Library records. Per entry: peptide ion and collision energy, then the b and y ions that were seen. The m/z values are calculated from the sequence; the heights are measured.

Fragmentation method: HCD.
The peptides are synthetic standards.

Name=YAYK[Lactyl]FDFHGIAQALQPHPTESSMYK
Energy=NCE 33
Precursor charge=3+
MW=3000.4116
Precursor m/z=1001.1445
| m/z | I | Ion |
| --- | --- | --- |
| 147.113 | 34 | y1 |
| 235.108 | 25 | b2 |
| 310.176 | 24 | y2 |
| 588.771 | 17 | y10++ |
| 845.371 | 9 | y7 |
| 942.424 | 100 | y8 |
| 1079.483 | 14 | y9 |
| 1176.535 | 59 | y10 |
| 1385.652 | 13 | b11 |
| 1513.711 | 11 | b12 |
| 1825.891 | 12 | b15 |
END

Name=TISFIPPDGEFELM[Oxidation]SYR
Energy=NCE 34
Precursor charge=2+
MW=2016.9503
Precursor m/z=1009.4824
| m/z | I | Ion |
| --- | --- | --- |
| 175.119 | 34 | y1 |
| 215.139 | 100 | b2 |
| 302.171 | 40 | b3 |
| 338.182 | 5 | y2 |
| 425.214 | 13 | y3 |
| 449.239 | 22 | b4 |
| 562.324 | 5 | b5 |
| 680.298 | 16 | y11++ |
| 685.334 | 8 | y5 |
| 728.824 | 62 | y12++ |
| 961.445 | 9 | y7 |
| 1147.509 | 22 | y9 |
| 1262.536 | 13 | y10 |
| 1359.589 | 16 | y11 |
| 1456.641 | 66 | y12 |
| 1569.725 | 5 | y13 |
END

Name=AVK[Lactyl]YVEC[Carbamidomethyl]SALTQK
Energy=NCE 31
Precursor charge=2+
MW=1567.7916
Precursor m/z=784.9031
| m/z | I | Ion |
| --- | --- | --- |
| 147.113 | 12 | y1 |
| 171.113 | 21 | b2 |
| 275.171 | 9 | y2 |
| 324.190 | 1 | y6++ |
| 371.229 | 100 | b3 |
| 376.219 | 39 | y3 |
| 381.705 | 1 | b6++ |
| 468.726 | 1 | y8++ |
| 489.303 | 18 | y4 |
| 540.755 | 1 | b9++ |
| 560.340 | 10 | y5 |
| 633.361 | 4 | b5 |
| 647.372 | 14 | y6 |
| 699.850 | 1 | y11++ |
| 762.403 | 3 | b6 |
| 922.434 | 1 | b7 |
| 1009.466 | 1 | b8 |
| 1080.503 | 2 | b9 |
| 1398.693 | 1 | y11 |
END